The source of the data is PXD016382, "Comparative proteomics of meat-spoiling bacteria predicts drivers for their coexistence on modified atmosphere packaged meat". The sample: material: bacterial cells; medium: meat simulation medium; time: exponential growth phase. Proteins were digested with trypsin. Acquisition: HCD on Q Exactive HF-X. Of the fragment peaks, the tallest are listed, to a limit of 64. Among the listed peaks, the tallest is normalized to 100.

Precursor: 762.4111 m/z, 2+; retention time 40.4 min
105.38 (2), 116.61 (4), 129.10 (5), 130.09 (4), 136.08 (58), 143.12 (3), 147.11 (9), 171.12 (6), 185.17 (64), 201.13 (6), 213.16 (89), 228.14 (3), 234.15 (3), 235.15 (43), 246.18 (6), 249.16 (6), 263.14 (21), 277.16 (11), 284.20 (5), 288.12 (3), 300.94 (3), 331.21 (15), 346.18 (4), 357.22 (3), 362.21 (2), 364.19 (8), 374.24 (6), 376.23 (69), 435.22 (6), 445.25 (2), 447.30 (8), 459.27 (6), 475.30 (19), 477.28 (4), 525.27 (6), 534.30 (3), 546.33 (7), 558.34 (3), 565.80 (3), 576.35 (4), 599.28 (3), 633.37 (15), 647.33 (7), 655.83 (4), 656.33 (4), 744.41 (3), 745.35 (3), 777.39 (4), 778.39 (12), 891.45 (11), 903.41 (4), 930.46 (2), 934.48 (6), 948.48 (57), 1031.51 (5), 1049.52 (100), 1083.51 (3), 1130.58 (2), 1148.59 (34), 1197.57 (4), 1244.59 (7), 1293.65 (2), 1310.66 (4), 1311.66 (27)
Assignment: VLYVTGEESATQVK (very high)
Modified residues: none
Calculated monoisotopic mass: 1522.7879 Da
Intensity explained: 87%
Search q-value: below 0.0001
Order not shown by the fragments: V1-L2
Fragment matches: y1 147.11, y2 246.18, y3 374.24, y5 546.33, y9 948.48, y10++ 525.27, y11 1148.59, y12 1311.66, y12++ 656.33, b2 213.16, b3 376.23, b4 475.30, b5 576.35, b6 633.37, b8 891.45, b10 1049.52, y1-H2O 129.10, y1-NH3 130.09, y3-NH3 357.22, y9-H2O 930.46, y11-H2O 1130.58, y11-H2O++ 565.80, y12-H2O 1293.65, y12-H2O++ 647.33, b5-H2O 558.34, b7-H2O 744.41, b10-H2O 1031.51, a2 185.17, a4 447.30, internal VT 201.13, internal QV 228.14, internal YV-CO 235.15, internal LY-CO 249.16, internal YV 263.14, internal LY 277.16, internal TGE 288.12, internal YVT-H2O 346.18, internal YVT 364.19, internal LYVT 477.28, immonium Y 136.08